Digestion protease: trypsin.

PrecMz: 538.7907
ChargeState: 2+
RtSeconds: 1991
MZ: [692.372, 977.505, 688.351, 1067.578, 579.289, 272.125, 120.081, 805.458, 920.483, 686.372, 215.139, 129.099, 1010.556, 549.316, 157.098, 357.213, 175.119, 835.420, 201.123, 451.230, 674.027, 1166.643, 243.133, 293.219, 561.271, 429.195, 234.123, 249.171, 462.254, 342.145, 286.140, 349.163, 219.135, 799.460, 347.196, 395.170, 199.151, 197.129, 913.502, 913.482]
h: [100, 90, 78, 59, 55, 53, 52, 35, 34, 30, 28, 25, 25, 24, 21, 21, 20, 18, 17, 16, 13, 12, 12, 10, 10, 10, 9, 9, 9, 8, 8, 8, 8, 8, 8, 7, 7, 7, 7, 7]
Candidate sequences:
1) VGDIIQFER, almost certain, 99%
Modified residues: none | Calculated monoisotopic mass: 1075.5662 Da | Error: +0.6 ppm | Backbone bonds with an ion: 7 of 8
Labelled peaks:
692.37 → y5
977.51 → y8
579.29 → y4
272.13 → b3
120.08 → immonium F
805.46 → y6
920.48 → y7
157.10 → b2
175.12 → y1
451.23 → y3
286.14 → internal GDI